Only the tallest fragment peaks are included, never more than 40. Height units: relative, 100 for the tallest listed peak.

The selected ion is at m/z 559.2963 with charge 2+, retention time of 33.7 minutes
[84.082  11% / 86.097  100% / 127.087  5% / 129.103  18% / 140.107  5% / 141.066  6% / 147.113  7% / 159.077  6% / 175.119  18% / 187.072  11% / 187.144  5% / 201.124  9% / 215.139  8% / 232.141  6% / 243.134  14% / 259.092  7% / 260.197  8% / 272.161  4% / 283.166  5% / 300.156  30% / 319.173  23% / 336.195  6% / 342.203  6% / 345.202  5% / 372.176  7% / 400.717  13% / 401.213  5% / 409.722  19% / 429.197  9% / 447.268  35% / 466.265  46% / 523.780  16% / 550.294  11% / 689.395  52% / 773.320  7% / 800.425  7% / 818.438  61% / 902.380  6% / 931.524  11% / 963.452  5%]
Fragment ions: 175.119: y1+, 232.141: y2+, 319.173: y3+, 447.268: y4+, 689.395: y6+, 345.202: y6++, 818.438: y7+, 409.722: y7++, 931.524: y8+, 466.265: y8++, 523.780: y9++, 187.072: b2+, 300.156: b3+, 429.197: b4+, 336.195: y6-H2O++, 800.425: y7-H2O+, 400.717: y7-H2O++, 401.213: y7-NH3++, 159.077: a2+, 272.161: a3+, 550.294: p-H2O++, 215.139: int IE-CO, 243.134: int IE, 259.092: int EE, 372.176: int IEE, 84.082: immonium K-NH3, 86.097: immonium L/I
Suggested sequence: ADIEEIKSGR
Estimated confidence: almost certain, 99%
PTMs: none
Precursor error: +0.5 ppm
Intensity explained: 86%
From protein: Nucleobindin-2 (NUCB2, P80303)
Protein positions: 78-87
Precursor neutral mass: 1116.578 Da
Stretches of unproven order: E5-I6

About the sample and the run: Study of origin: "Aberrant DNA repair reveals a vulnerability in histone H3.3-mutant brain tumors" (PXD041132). This sample is of Homo sapiens origin. Sample conditions: strain: U2OS; material: cells (histone gel bands from total extract). Digestion of the proteins employed trypsin. Recorded with HCD fragmentation (instrument: Q Exactive HF).